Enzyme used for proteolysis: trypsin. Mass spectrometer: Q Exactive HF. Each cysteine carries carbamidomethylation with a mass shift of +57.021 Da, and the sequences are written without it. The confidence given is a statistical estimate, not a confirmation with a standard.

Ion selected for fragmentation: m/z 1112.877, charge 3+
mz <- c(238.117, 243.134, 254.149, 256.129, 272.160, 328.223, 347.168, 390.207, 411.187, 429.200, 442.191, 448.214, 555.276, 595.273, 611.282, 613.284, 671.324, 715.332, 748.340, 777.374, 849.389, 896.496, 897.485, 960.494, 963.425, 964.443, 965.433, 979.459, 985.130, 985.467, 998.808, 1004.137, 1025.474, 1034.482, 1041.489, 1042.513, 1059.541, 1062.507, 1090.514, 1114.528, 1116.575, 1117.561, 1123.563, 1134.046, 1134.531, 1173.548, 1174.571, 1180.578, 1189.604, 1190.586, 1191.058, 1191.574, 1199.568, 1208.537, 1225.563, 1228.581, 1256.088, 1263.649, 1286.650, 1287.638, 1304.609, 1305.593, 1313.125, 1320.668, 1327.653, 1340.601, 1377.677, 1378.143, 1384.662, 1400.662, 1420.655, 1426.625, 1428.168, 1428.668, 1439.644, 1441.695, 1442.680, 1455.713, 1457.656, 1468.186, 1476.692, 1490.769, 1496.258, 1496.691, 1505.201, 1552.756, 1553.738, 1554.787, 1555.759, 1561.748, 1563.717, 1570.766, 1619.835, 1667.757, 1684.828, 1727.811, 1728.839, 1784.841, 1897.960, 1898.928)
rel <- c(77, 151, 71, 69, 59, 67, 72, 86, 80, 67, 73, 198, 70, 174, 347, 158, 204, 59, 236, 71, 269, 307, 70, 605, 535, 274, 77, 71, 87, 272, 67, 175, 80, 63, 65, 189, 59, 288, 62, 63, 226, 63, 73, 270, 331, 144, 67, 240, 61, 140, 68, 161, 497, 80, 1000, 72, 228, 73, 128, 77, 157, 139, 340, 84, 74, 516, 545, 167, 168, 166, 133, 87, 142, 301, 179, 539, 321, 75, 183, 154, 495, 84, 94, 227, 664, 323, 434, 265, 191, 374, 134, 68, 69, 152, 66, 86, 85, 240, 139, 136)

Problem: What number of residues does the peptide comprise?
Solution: A total of 29 residues.

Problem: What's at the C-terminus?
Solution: Arginine, i.e. R.

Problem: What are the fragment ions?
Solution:
347.17,y3
448.21,y4
611.28,y5
748.34,y6
849.39,y7
963.43,y8
1062.51,y9
1225.56,y10
613.28,y10^2+
1340.60,y11
1439.64,y12
1552.76,y13
1667.76,y14
1090.51,y18^2+
1134.05,y19^2+
1199.57,y20^2+
1256.09,y21^2+
1313.13,y22^2+
1428.17,y24^2+
1476.69,y25^2+
1505.20,y26^2+
1561.75,y27^2+
328.22,b3
1897.96,b17
1208.54,y10-17
1025.47,y17-17^2+
1191.06,y20-17^2+
1304.61,y22-17^2+
1468.19,y25-17^2+
1496.69,y26-17^2+
1286.65,b23-17^2+
238.12,internal GPT-18
256.13,internal GPT
442.19,internal PTEN
555.28,internal PTENI
1428.67,y24^2+ M+1

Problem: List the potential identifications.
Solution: TILGPTENIMSIQRDDLVDYVNTHYTGDR
Confidence: confident, 99%

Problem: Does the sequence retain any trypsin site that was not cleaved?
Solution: The sequence shows 1: after R14.

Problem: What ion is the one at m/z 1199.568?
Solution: m/z 1199.568 is y20^2+: the last 20 residues (MSIQRDDLVDYVNTHYTGDR), charge 2+.

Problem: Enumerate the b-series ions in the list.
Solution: b3 and b17.

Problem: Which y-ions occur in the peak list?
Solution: y3, y4, y5, y6, y7, y8, y9, y10, y11, y12, y13, y14, y18, y19, y20, y21, y22, y24, y25, y26 and y27.